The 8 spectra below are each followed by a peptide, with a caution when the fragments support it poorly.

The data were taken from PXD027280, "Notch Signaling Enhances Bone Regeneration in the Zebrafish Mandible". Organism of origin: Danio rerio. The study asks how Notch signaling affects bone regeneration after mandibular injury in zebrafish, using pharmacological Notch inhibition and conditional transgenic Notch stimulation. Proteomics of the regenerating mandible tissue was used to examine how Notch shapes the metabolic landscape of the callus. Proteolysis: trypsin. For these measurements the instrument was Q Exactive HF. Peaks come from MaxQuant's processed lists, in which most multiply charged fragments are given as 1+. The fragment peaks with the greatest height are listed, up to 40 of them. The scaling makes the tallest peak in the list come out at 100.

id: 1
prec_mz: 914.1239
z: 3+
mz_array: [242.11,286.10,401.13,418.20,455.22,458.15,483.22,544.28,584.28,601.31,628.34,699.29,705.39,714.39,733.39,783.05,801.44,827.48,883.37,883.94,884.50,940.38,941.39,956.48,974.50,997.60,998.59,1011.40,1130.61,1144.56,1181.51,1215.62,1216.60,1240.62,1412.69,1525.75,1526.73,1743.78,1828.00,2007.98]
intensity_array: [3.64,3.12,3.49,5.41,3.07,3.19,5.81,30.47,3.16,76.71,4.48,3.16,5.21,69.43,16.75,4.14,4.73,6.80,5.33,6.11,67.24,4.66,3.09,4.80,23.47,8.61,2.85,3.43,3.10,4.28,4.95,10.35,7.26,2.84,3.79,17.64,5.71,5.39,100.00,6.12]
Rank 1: GFTGLSGLP[Oxidation]GAP[Oxidation]GAP[Oxidation]GDDGAIGIIGPSGQR
Chance of being right: 40%
Runners-up: something unlisted (confidence 60%)
Observed mass: 2739.350 Da
Assignments: internal P[Oxidation]GA (242.11), internal P[Oxidation]GD (286.10), internal P[Oxidation]GDD (401.13), internal P[Oxidation]GDDG (458.15), internal P[Oxidation]GAP[Oxidation]GA (483.22), y5 (544.28), y6-NH3 (584.28), y6 (601.31), a8 (705.39), y7 (714.39), b8 (733.39), y8 (827.48), y19++ (883.94), y9 (884.50), b11-H2O (956.48), b11 (974.50), b13 (1144.56), b14 (1215.62), y15 (1412.69), y16 (1525.75), b20 (1743.78), y22 (2007.98)

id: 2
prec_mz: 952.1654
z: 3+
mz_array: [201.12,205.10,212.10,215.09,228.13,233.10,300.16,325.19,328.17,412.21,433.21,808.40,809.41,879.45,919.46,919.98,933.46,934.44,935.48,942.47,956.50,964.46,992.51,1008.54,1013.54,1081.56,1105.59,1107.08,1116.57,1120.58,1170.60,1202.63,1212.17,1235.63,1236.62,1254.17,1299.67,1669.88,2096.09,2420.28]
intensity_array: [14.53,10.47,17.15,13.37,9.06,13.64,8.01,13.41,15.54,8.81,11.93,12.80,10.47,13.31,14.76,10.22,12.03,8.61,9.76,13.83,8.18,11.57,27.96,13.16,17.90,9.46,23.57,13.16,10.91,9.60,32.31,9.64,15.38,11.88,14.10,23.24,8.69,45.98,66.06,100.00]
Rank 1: MTISPNLANLQPEALWYRDEHLLK as its M+2 isotope
Chance of being right: 85%
Runners-up: something unlisted (confidence 15%)
Theoretical neutral mass: 2851.4691 Da
Explained intensity: 52%
Observed mass: 2853.474 Da (M+2 peak)
Assignments: internal IS (201.12), a2 (205.10), internal PN (212.10), b2-H2O (215.09), internal NL (228.13), b2 (233.10), internal PNL (325.19), b3-H2O (328.17), b4 (433.21), b9 (942.47), y21++ (1254.17), y13 (1669.88), y17 (2096.09), y20 (2420.28)

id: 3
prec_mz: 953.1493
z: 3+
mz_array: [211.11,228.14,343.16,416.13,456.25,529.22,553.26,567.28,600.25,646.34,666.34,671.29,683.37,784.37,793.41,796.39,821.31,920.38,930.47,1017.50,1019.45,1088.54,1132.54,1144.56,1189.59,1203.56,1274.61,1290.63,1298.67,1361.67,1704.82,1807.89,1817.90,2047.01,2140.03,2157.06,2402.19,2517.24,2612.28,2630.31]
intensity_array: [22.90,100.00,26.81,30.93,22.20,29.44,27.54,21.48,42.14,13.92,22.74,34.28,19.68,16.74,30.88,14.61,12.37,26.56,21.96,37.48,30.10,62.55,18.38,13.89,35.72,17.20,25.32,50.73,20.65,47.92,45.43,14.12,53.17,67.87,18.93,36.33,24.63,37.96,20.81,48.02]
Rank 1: VQIDNLQTQLNTQATTASHFEELQK
Chance of being right: 75%
Runners-up: something unlisted (confidence 25%)
Observed mass: 2856.426 Da
Assignments: b2-NH3 (211.11), b2 (228.14), internal IDN (343.16), b4 (456.25), b5-NH3 (553.26), y5 (646.34), b6-NH3 (666.34), b6 (683.37), y6 (793.41), y7 (930.47), y8 (1017.50), y9 (1088.54), y10 (1189.59), y11 (1290.63), y12 (1361.67), y15 (1704.82), y16 (1817.90), y18 (2047.01), y19-H2O (2157.06), y21 (2402.19), y22 (2517.24), y23-H2O (2612.28), y23 (2630.31)

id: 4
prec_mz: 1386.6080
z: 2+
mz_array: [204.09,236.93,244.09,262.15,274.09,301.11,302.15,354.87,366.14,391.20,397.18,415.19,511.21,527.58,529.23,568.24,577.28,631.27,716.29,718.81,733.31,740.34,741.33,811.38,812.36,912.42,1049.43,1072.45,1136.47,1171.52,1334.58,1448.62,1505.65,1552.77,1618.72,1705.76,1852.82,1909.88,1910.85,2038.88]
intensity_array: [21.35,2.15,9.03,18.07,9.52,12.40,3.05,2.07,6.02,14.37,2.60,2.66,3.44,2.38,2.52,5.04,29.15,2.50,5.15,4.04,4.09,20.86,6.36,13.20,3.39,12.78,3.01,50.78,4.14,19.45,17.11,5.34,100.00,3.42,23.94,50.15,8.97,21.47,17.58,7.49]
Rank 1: NEGLDGFEGFSIGNYVC[Carbamidomethyl]TAYWESR as its M+1 isotope
Chance of being right: 99%
Runners-up: none close
Theoretical neutral mass: 2770.1969 Da
Explained intensity: 85%
Observed mass: 2771.201 Da (M+1 peak)
Assignments: b2 (244.09), y2 (262.15), b3 (301.11), y3 (391.20), b4-NH3 (397.18), internal EGLD (415.19), b5-H2O (511.21), b5 (529.23), b6-H2O (568.24), y4 (577.28), b7-NH3 (716.29), b7 (733.31), y5 (740.34), y6 (811.38), y7 (912.42), b10-NH3 (1049.43), y8 (1072.45), b11-NH3 (1136.47), y9 (1171.52), y10 (1334.58), y11 (1448.62), y12 (1505.65), y13 (1618.72), y14 (1705.76), y15 (1852.82), y16 (1909.88), y17 (2038.88)

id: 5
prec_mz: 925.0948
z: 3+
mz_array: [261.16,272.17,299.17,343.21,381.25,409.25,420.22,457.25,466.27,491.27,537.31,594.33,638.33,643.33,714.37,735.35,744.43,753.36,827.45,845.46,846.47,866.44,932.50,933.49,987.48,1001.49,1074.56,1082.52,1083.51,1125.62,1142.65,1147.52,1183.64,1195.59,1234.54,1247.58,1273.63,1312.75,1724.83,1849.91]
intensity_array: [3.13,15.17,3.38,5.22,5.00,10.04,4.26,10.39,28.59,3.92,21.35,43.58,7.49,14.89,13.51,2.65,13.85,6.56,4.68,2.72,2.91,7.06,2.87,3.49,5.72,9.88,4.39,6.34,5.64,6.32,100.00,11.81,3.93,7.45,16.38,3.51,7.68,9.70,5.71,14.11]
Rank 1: PGPPAAFDISEITNESC[Carbamidomethyl]C[Carbamidomethyl]LAWNAPR
Chance of being right: 99%
Runners-up: none close
Theoretical neutral mass: 2772.2636 Da
Explained intensity: 32%
Observed mass: 2772.263 Da
Assignments: y2 (272.17), y3 (343.21), b5 (420.22), y4 (457.25), b6 (491.27), b7 (638.33), y5 (643.33), y6 (714.37), b8-H2O (735.35), b8 (753.36), y7 (827.45), b9 (866.44), y8 (987.48), b11 (1082.52), y9 (1147.52), b12 (1195.59), y10 (1234.54)

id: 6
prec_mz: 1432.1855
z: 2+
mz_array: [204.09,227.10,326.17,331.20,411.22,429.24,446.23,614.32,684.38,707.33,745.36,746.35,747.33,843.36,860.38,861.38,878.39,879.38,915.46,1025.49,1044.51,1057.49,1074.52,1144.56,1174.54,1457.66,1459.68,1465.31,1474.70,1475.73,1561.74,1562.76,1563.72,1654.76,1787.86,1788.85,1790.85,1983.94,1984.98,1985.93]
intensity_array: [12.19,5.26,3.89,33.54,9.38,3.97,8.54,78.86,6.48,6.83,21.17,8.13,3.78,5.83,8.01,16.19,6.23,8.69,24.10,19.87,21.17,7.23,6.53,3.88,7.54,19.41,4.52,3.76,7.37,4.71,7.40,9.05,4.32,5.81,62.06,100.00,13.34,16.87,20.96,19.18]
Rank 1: VDITYDGNPVPESPFSVEGLMPADPSK as its M+2 isotope
Chance of being right: 90%
Runners-up: none close
Theoretical neutral mass: 2860.3477 Da
Explained intensity: 72%
Observed mass: 2862.356 Da (M+2 peak)
Assignments: internal PE (227.10), internal VPE (326.17), y3 (331.20), b4-H2O (411.22), b4 (429.24), y4 (446.23), y6 (614.32), b6 (707.33), y7 (745.36), b7-H2O (746.35), b8-H2O (860.38), b8-NH3 (861.38), b8 (878.39), y9 (915.46), y10 (1044.51), b10-NH3 (1057.49), b10 (1074.52), y15 (1561.74), y17 (1787.86), y17 isotope (1788.85), b19-H2O (1985.93)

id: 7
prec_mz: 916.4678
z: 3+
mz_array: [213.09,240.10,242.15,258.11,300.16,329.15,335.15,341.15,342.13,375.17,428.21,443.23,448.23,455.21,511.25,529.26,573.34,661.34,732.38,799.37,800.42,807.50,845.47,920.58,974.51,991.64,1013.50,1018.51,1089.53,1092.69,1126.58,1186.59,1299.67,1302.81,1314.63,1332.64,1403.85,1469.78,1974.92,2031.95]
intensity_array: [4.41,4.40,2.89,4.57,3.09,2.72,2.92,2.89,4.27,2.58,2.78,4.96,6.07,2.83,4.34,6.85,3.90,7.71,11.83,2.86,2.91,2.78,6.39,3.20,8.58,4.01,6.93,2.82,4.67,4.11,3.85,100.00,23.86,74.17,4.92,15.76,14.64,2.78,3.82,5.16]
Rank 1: QLFALSGTAEEQGILPDELANVIC[Carbamidomethyl]R as its M+3 isotope
Chance of being right: 98%
Runners-up: none close
Theoretical neutral mass: 2743.3851 Da
Explained intensity: 61%
Observed mass: 2746.382 Da (M+3 peak)
Assignments: internal PD (213.09), internal EQ-H2O (240.10), b2 (242.15), internal EQ (258.11), y2 (335.15), internal PDE (342.13), internal EQGI (428.21), b4-NH3 (443.23), y3 (448.23), internal LPDE (455.21), b5 (573.34), y5 (661.34), y6 (732.38), y7 (845.47), y8 (974.51), b10 (1018.51), y9 (1089.53), y10 (1186.59), y11 (1299.67), b13-H2O (1314.63), b13 (1332.64), y13 (1469.78)

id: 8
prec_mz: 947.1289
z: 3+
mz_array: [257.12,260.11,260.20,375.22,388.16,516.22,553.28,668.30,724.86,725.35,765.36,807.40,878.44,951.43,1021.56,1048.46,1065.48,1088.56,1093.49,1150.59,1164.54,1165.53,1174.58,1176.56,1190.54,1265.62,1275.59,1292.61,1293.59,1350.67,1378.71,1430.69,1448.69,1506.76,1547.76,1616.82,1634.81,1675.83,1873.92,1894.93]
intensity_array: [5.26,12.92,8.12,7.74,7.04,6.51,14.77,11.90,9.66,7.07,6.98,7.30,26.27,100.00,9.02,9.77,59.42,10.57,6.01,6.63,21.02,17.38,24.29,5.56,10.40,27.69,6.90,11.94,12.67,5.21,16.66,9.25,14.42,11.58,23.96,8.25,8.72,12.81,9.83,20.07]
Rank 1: APSDLSH[Carbamidomethyl]LPISDTGVQVNPWDYSQR
Chance of being right: 20%
Runners-up: [Carbamidomethyl]-APSDLSHLPISDTGVQVNPWDYSQR (confidence 10%); APSD[Carbamidomethyl]LSHLPISDTGVQVNPWDYSQR (confidence 5%); something unlisted (confidence 65%)
Same sequence; the site is what is uncertain.
Observed mass: 2838.365 Da
Assignments for the first candidate: y4 (553.28), y5 (668.30), b14++ (724.86), b7 (765.36), b8 (878.44), y7 (951.43), y8-NH3 (1048.46), y8 (1065.48), b10 (1088.56), y9 (1164.54), y10-NH3 (1275.59), y10 (1292.61), b14-H2O (1430.69), b14 (1448.69), b15 (1547.76), b16 (1675.83)